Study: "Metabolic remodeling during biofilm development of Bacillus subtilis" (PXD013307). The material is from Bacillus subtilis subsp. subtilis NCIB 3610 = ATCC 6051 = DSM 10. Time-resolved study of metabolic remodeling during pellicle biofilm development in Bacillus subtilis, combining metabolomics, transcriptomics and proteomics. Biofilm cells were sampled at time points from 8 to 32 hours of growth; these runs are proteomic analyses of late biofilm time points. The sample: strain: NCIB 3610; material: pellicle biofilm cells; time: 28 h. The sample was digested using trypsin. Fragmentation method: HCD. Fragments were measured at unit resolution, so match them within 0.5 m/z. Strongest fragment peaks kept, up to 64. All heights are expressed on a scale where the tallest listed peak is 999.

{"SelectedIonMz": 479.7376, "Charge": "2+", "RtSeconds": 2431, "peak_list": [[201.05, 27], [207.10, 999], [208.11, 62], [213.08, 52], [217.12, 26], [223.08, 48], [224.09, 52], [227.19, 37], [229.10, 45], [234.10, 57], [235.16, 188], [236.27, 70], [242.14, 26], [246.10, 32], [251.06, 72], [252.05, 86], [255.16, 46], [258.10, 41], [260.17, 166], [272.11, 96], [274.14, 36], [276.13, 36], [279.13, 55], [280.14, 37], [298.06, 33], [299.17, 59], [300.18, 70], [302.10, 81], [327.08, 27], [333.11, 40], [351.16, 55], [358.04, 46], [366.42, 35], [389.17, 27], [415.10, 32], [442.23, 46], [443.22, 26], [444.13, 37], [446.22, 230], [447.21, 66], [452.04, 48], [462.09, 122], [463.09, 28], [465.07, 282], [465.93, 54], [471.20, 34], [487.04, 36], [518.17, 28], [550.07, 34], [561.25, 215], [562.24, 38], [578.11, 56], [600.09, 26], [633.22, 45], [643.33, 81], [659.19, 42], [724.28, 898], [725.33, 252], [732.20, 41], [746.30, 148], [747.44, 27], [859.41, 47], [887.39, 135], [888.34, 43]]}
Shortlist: {"AYYDWLK": 0.99}
Molecular formula: C48H63N9O12
Calculated mass: 957.4596 Da
Mass error: +1.1 ppm
Taxon: Bacillus subtilis
Precursor neutral mass: 957.461 Da
Order not fixed by the main ion series: L6-K7
Explained peaks: 260.17 y2; 446.22 y3; 561.25 y4; 724.28 y5; 887.39 y6; 235.16 b2; 242.14 y2-H2O; 272.11 y4-H2O++; 217.12 b2-H2O; 207.10 a2; 447.21 y3 M+1; 562.24 y4 M+1; 725.33 y5 M+1; 888.34 y6 M+1